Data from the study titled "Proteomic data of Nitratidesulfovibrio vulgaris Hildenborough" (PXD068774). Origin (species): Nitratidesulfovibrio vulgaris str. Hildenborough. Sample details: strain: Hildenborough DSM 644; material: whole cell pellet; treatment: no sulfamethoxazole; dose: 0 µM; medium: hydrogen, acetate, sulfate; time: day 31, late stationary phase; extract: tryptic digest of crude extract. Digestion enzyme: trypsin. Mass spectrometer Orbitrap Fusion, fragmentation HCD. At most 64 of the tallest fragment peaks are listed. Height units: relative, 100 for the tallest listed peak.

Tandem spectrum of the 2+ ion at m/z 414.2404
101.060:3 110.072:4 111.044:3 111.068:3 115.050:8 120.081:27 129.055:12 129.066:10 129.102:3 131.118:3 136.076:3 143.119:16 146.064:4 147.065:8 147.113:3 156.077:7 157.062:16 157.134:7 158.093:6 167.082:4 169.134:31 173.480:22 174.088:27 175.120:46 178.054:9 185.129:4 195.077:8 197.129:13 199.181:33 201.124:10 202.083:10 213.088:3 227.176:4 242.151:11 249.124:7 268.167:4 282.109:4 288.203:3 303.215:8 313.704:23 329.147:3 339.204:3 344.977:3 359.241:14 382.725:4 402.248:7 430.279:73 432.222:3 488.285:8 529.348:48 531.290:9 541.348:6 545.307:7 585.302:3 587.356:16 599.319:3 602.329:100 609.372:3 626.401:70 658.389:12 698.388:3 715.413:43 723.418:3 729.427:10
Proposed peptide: NSPVAALR
Match probability: 0.99
Modified residues: none | Molecular formula: C35H62N12O11 | Theoretical neutral mass: 826.4661 Da | Precursor mass error: +0.2 ppm | Intensity explained: 39% | Organism: Nitratidesulfovibrio vulgaris | Neutral mass: 826.466 Da | Order not shown by the fragments: N1-S2
Fragment ions:
* 430.279 = y4
* 626.401 = y6
* 529.348 = y5
* 175.120 = y1
* 174.088 = a2
* 313.704 = y6(2+)
* 359.241 = y3
* 242.151 = internal-VAA
* 202.083 = b2
* 158.093 = y1-NH3
* 282.109 = b3-NH3
* 268.167 = internal-PVA
* 339.204 = internal-PVAA
* 609.372 = y6-NH3
* 288.203 = y2